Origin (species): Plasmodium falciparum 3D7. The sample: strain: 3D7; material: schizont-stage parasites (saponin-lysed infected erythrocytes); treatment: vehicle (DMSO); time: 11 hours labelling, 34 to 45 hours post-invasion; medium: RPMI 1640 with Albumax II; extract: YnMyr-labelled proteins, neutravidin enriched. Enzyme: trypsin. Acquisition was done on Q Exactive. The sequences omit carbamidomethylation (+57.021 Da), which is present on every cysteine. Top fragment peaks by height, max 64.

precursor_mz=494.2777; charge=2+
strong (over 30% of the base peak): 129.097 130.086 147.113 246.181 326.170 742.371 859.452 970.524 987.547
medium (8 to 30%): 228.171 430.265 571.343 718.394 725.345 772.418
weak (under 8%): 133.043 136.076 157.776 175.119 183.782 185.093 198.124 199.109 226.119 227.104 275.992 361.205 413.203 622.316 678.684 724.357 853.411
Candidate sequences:
  KSNSPLDVK 99%
Modified residues: none
Theoretical neutral mass: 986.5397 Da
Cleavages seen: 6 of 8
Precursor neutral mass: 986.541 Da
Interpreted peaks: 246.181 [y2]; 987.547 [parent]; 742.371 [b7]; 859.452 [y8]; 147.113 [y1]; 130.086 [y1-NH3]; 326.170 [internal PLD]; 772.418 [y7]; 228.171 [y2-H2O]; 571.343 [y5]; 725.345 [b7-NH3]; 724.357 [b7-H2O]; 413.203 [internal SPLD]; 361.205 [y3]; 199.109 [b2-NH3]; 198.124 [b2-H2O]; 185.093 [internal SP]